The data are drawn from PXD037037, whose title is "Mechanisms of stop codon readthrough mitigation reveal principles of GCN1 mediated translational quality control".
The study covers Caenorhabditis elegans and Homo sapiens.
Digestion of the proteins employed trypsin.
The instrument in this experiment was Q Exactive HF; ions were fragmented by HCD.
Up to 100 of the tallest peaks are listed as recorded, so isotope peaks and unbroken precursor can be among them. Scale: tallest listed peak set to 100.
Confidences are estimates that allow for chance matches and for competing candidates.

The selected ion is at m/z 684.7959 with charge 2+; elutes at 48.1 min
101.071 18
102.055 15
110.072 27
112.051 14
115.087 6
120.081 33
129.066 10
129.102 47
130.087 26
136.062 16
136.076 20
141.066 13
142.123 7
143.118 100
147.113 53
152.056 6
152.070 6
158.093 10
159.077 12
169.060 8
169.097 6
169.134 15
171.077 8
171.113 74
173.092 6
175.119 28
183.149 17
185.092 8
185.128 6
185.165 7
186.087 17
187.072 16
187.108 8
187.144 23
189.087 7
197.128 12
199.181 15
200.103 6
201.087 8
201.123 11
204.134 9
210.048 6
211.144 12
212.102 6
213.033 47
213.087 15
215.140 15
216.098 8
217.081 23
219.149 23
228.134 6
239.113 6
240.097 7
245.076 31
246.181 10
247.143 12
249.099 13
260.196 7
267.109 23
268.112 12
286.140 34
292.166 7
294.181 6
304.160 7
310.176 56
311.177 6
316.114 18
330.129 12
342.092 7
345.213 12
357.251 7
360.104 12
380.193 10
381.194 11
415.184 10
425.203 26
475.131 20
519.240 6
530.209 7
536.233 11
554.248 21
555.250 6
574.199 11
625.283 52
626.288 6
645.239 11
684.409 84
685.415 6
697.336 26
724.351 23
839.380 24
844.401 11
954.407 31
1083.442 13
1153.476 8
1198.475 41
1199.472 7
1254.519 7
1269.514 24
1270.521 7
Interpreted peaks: [(147.113, "y1"), (310.176, "y2"), (425.203, "y3"), (554.248, "y4"), (625.283, "y5"), (724.351, "y6"), (839.380, "y7"), (954.407, "y8"), (1083.442, "y9"), (1198.475, "y10"), (1269.514, "y11"), (171.113, "b2"), (286.140, "b3"), (415.184, "b4"), (530.209, "b5"), (645.239, "b6"), (129.102, "y1-H2O"), (130.087, "y1-NH3"), (292.166, "y2-H2O"), (536.233, "y4-H2O"), (143.118, "a2"), (316.114, "int ADE"), (330.129, "int DDV"), (342.092, "int DED-H2O"), (360.104, "int DED"), (475.131, "int DEDD"), (102.055, "imm(E)"), (136.076, "imm(Y)"), (311.177, "y2+i"), (555.250, "y4+i"), (626.288, "y5+i"), (1199.472, "y10+i"), (1270.521, "y11+i")]
Sequences that fit: {"VADEDDVAEDYK": "99%"}
Modified residues: none | Mass error: +3.2 ppm | Bond coverage: 11 of 11 | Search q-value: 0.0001 | Protein: Serum response factor-binding protein 1 (CELE_F18C12.3, G5EFM7) | Organism: Caenorhabditis elegans